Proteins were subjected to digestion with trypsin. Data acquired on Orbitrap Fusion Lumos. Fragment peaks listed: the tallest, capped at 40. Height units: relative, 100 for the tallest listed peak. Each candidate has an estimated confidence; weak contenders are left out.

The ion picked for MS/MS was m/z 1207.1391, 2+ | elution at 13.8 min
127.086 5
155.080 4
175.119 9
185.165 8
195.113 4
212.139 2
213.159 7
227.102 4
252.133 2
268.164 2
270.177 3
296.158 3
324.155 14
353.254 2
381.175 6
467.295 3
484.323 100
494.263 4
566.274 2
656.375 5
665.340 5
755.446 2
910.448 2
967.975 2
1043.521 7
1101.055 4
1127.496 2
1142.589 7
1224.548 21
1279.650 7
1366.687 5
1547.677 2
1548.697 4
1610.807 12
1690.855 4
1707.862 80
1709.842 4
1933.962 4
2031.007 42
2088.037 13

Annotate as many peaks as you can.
{"175.119": "y1 +R", "484.323": "y4 +PVL", "656.375": "y6 +GD", "755.446": "y7 +V", "1043.521": "y9 +C[+57.0215]Q", "1142.589": "y10 +V", "1279.650": "y11 +H", "1366.687": "y12 +S", "1610.807": "y14 +PF", "1707.862": "y15 +P", "1933.962": "y17 +PE", "2031.007": "y18 +P", "2088.037": "y19 +G", "1101.055": "y20(2+) +L", "213.159": "b2 +LV", "467.295": "y4-NH3", "1690.855": "y15-NH3", "910.448": "y16-NH3(2+)", "185.165": "a2", "127.086": "internal-GP-CO", "155.080": "internal-GP", "195.113": "internal-PP", "227.102": "internal-PE", "252.133": "internal-GPP", "268.164": "internal-LGP", "324.155": "internal-PPE", "381.175": "internal-GPPE", "566.274": "internal-PPFSH", "665.340": "internal-PPFSHV"}

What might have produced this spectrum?
LVLGPPEPPFSHVC[+57.0215]QVGDPVLR (0.99)

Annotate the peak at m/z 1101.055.
That's y20(2+) at m/z 1101.055, in other words the last 20 residues (LGPPEPPFSHVCQVGDPVLR), charge 2+.

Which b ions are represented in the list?
b2.

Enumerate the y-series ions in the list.
y1, y4, y6, y7, y9, y10, y11, y12, y14, y15, y17, y18, y19 and y20.